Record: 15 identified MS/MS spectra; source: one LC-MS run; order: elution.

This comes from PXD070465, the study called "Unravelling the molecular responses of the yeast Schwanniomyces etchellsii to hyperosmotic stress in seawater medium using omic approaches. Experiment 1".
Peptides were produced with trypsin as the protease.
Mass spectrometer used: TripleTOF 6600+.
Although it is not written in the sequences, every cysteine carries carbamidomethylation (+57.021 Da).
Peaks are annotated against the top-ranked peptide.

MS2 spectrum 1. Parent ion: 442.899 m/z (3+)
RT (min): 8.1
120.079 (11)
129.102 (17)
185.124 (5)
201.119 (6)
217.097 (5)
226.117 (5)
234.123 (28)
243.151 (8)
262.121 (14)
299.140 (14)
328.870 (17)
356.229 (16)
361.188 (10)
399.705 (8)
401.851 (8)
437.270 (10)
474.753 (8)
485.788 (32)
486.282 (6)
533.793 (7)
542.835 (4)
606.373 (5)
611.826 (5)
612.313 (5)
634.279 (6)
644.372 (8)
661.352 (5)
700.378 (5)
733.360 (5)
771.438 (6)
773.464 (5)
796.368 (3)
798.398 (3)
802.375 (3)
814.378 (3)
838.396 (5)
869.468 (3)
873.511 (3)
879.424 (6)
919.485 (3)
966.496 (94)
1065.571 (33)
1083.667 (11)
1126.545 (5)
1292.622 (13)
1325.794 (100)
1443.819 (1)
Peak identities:
661.352 y6
798.398 y7
399.705 y7++
966.496 y9
1065.571 y10
262.121 b2
361.188 b3
129.102 y1-H2O
474.753 y9-H2O++
234.123 a2
120.079 imm(F)
Potential peptides:
  NFVPAHEQAVSK (fairly confident, 90%)

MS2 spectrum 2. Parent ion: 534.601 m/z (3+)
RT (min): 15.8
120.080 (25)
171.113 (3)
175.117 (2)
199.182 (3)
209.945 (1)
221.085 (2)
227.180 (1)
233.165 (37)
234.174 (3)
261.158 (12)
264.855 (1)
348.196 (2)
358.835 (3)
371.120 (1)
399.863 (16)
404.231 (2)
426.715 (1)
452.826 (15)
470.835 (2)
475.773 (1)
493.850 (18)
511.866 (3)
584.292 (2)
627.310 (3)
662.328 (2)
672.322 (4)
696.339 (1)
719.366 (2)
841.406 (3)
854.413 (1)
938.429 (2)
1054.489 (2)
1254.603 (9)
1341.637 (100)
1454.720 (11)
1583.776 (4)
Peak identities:
175.117 y1
404.231 y3
696.339 y5
426.715 y6++
1054.489 y8
584.292 y9++
1254.603 y10
1341.637 y11
1454.720 y12
261.158 b2
348.196 b3
662.328 y11-H2O++
719.366 y12-NH3++
233.165 a2
120.080 imm(F)
Potential peptides:
  FLSSLSDRYETQR (confident, 99%)

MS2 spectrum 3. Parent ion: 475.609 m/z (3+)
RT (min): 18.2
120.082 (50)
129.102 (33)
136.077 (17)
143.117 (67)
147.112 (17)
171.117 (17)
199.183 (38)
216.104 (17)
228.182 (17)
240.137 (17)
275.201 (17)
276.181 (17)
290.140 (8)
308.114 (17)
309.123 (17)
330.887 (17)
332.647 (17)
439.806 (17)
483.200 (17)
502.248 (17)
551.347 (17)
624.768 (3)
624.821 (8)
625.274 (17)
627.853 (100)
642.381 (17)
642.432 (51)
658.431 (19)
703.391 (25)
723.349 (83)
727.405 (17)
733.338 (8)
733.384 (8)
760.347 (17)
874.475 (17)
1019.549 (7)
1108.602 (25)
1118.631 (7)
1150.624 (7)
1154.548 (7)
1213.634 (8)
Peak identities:
147.112 y1
551.347 y4
276.181 y4++
627.853 y10++
727.405 b7
874.475 b8
1150.624 b10
129.102 y1-H2O
143.117 a2
120.082 imm(F)
136.077 imm(Y)
Potential peptides:
  GLAEKDLFYLKK (fairly confident, 90%)

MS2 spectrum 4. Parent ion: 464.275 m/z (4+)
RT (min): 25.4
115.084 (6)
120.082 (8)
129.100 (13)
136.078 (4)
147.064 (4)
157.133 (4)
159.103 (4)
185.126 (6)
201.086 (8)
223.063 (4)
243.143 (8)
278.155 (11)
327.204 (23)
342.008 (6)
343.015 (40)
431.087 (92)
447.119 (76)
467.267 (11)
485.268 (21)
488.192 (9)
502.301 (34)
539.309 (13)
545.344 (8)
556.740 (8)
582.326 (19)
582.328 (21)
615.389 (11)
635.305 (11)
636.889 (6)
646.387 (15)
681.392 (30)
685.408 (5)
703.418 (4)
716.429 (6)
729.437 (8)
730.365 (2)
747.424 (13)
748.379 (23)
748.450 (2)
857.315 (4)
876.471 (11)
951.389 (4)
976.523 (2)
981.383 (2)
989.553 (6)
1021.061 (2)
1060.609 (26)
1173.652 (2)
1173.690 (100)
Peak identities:
278.155 y2
635.305 y5
748.379 y6
876.471 y7
989.553 y8
1060.609 y9
1173.690 y10
636.889 y11++
685.408 y12++
485.268 b4
243.143 b4++
582.326 b5
681.392 b6
467.267 b4-H2O
545.344 b10-NH3++
Potential peptides:
  IKQDPVLALKIEEVMK (confident, 99%)

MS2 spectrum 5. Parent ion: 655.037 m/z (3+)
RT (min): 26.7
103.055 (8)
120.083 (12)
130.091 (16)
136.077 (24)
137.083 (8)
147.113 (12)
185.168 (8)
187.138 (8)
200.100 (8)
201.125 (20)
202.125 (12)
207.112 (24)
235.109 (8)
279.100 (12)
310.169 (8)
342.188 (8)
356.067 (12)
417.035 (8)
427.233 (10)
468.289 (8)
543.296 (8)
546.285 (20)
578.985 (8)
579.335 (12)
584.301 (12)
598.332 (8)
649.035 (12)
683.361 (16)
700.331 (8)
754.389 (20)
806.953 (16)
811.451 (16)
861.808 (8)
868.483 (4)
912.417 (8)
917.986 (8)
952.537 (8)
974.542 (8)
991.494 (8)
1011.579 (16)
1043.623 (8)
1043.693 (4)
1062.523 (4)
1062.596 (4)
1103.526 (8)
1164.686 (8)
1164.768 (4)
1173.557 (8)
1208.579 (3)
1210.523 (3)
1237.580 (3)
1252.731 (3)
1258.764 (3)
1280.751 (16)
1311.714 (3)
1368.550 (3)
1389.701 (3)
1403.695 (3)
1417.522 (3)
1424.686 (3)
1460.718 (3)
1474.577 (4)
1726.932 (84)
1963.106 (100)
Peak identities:
683.361 y6
342.188 y6++
754.389 y7
427.233 y8++
952.537 y9
1164.686 y11
811.451 y15++
1011.579 b9
1280.751 b12
201.125 a2
649.035 precursor-H2O+++
1963.106 precursor
Potential peptides:
  DLLDDKVVLVVAHGNSLR (fairly confident, 90%)

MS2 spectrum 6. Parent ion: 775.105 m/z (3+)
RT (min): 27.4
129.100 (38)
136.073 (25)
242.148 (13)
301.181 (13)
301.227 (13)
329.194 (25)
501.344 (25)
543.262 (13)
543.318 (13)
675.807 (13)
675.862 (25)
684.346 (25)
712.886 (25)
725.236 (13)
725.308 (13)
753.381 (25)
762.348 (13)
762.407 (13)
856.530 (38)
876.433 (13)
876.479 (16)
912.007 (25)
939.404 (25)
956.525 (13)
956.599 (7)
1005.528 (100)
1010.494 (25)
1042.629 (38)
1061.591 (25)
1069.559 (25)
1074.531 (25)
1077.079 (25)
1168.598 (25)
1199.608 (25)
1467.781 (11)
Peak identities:
501.344 y4
856.530 y7
1042.629 y9
956.525 y17++
1168.598 b11
1467.781 b14
912.007 y16-H2O++
675.862 b13-H2O++
Potential peptides:
  GILQADRGEEVLSVQQVQLLK (fairly confident, 90%)

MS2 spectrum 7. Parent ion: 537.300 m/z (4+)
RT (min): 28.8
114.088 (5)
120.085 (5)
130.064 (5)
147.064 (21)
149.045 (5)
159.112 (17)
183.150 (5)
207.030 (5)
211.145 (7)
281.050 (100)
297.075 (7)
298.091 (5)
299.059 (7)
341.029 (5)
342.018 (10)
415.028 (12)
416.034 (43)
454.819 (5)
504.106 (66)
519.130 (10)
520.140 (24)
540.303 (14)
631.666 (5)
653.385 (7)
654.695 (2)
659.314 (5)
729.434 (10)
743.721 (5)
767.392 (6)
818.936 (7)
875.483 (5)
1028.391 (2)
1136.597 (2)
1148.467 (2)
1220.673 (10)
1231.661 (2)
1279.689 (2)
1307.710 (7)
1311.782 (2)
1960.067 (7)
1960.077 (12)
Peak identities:
729.434 y6
1220.673 y10
1307.710 y11
818.936 y14++
875.483 y15++
1960.077 y17
159.112 a2
Potential peptides:
  SVPILTDLSTDFKPELSKR (fairly confident, 90%)

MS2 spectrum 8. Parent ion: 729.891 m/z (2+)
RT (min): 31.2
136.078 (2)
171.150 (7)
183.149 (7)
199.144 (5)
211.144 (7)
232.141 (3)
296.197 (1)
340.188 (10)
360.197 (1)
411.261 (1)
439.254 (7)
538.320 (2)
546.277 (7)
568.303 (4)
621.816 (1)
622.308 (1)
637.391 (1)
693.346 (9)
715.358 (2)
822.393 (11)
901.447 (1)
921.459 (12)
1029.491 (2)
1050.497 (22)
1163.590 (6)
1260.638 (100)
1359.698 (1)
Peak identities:
232.141 y2
360.197 y3
546.277 y4
693.346 y5
822.393 y6
921.459 y7
1050.497 y8
1163.590 y9
1260.638 y10
1359.698 y11
199.144 b2
296.197 b3
538.320 b5
637.391 b6
621.816 y10-H2O++
622.308 y10-NH3++
171.150 a2
183.149 internal-PL-CO
211.144 internal-PL
340.188 internal-PLE
439.254 internal-VPLE
Potential peptides:
  VVPLEVEFWQGR (confident, 99%)

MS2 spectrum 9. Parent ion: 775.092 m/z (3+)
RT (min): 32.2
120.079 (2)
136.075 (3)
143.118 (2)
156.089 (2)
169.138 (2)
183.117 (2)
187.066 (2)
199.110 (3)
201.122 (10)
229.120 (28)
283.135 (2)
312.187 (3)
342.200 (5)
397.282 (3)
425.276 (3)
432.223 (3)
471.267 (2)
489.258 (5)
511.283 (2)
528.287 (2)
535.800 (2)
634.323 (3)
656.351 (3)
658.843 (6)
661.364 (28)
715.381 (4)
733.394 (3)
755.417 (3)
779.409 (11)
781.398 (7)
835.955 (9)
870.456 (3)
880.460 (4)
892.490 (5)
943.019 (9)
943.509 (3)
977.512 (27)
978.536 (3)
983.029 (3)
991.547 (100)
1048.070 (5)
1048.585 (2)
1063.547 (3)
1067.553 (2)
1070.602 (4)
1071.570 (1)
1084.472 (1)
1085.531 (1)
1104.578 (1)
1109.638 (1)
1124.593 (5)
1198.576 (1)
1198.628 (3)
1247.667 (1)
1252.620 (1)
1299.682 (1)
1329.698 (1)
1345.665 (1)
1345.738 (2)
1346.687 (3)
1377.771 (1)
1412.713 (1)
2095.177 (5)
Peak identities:
733.394 y6
1104.578 y9
658.843 y11++
715.381 y12++
779.409 y13++
835.955 y14++
892.490 y15++
943.019 y16++
991.547 y17++
661.364 y17+++
2095.177 y18
1048.070 y18++
229.120 b2
342.200 b3
1412.713 y12-NH3
983.029 y17-NH3++
201.122 a2
199.110 internal-PT
425.276 internal-LLPT
136.075 imm(Y)
Potential peptides:
  DLLPTLLQLPDRNTAPVYQR (fairly confident, 90%)
Probable second peptide in the scan: GEVEKLVDVTQFPVFTTPMGK, charge 3, m/z 774.74; its peaks: y6 634.323, b8 870.456, y8 880.460, y9 977.512, b11 1198.628

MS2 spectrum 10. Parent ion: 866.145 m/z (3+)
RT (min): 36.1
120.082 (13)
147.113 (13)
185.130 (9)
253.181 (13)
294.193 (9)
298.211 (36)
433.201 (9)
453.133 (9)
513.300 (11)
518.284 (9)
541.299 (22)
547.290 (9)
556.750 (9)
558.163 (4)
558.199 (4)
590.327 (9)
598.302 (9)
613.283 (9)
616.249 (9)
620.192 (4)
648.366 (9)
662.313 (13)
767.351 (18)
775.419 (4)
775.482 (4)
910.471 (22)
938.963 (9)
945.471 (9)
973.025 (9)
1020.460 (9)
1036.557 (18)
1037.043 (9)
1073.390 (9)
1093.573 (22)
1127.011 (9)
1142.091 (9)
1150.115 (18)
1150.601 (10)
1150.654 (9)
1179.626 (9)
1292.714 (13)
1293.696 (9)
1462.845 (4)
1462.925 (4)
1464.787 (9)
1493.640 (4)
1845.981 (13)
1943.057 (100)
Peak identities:
147.113 y1
910.471 y8
1845.981 y17
1943.057 y18
1036.557 y19++
1093.573 y20++
1150.115 y21++
185.130 b2
298.211 b3
120.082 imm(F)
Potential peptides:
  ALILNEPPVGEVVLELGKENSTFK (fairly confident, 90%)

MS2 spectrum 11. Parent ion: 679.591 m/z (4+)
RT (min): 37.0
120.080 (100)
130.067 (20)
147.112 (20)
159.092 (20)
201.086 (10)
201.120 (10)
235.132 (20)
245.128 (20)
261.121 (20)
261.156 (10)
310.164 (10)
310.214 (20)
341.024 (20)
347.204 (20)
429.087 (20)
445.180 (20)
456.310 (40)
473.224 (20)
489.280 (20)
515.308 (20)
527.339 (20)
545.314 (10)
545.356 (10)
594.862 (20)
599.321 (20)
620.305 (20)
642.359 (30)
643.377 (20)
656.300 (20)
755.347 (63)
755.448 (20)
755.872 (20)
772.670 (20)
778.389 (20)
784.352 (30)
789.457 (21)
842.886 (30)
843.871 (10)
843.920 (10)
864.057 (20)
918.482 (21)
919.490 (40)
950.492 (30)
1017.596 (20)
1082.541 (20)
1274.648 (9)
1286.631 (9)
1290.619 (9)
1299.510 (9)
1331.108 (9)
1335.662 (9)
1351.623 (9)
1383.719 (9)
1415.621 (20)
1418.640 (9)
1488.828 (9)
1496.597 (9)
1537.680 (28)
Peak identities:
147.112 y1
456.310 y4
789.457 y7
918.482 y8
201.120 b2
1351.623 b13
1537.680 b14
842.886 b15++
120.080 imm(F)
159.092 imm(W)
Potential peptides:
  TVAFHEAGHAICGWFLEFADPLVK (fairly confident, 90%)

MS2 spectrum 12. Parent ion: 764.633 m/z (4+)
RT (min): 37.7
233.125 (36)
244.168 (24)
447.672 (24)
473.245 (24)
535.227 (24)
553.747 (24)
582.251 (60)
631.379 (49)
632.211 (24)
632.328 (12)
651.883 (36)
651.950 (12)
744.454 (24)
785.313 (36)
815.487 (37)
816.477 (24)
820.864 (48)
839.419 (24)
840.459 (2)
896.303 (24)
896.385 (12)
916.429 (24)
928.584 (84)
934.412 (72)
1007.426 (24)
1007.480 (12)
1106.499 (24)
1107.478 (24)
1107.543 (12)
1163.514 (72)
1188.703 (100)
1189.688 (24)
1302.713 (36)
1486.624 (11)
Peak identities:
631.379 y5
744.454 y6
815.487 y7
928.584 y8
1188.703 y10
651.883 y11++
447.672 b7++
1007.426 b8
1106.499 b9
553.747 b9++
1163.514 b10
582.251 b10++
820.864 b15++
934.412 b17++
Potential peptides:
  EVHHACCLVGYGADAINPYLAIETLIR (fairly confident, 90%)

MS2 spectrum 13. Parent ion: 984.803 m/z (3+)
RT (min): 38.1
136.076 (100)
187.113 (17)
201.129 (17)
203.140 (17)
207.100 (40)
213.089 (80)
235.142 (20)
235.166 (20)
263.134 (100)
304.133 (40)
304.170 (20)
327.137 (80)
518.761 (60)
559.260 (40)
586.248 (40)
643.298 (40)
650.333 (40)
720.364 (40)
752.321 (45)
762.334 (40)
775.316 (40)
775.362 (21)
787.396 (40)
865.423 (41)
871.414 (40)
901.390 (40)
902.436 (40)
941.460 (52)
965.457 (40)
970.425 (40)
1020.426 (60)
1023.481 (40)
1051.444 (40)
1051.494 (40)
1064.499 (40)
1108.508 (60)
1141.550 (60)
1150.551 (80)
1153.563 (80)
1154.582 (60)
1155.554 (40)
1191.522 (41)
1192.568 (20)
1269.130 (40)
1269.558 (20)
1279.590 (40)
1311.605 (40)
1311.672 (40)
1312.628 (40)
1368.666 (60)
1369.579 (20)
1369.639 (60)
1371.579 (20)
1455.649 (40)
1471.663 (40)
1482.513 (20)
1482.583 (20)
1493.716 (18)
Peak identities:
941.460 y9
1153.563 y11
1311.605 y13
1368.666 y14
752.321 b6
865.423 b7
1150.551 b10
1471.663 b13
720.364 y7-NH3
1020.426 b9-NH3
235.142 a2
136.076 imm(Y)
Potential peptides:
  YVPDNYIGDIYGTLGGTPDFGKESFGVA (fairly confident, 90%)

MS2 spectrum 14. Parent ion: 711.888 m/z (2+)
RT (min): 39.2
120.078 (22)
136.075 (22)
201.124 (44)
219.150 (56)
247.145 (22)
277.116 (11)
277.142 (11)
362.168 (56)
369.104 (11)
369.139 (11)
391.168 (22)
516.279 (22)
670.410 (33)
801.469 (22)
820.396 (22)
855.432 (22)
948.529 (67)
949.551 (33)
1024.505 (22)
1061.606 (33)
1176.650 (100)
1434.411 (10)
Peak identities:
670.410 y6
801.469 y7
948.529 y8
1061.606 y9
1176.650 y10
247.145 b2
362.168 b3
219.150 a2
120.078 imm(F)
Potential peptides:
  FVDIFMAELLPK (fairly confident, 90%)

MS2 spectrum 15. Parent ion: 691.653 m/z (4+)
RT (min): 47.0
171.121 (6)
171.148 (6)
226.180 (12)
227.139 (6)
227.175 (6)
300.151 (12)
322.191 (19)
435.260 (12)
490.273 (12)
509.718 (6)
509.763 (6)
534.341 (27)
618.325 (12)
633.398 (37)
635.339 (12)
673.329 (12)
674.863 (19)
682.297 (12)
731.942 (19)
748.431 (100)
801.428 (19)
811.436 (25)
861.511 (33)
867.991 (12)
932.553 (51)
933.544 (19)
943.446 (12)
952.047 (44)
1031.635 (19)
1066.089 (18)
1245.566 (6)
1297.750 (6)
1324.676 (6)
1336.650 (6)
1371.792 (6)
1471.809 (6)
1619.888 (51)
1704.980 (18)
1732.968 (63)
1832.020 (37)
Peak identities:
322.191 y2
534.341 y4
633.398 y5
748.431 y6
861.511 y7
932.553 y8
1031.635 y9
618.325 b12++
674.863 b13++
1619.888 b16
1732.968 b17
1832.020 b18
952.047 b19++
1066.089 b21++
801.428 b16-H2O++
227.175 internal-II
Potential peptides:
  SENRLVVATHGAIITGLVALDVVLFR (fairly confident, 90%)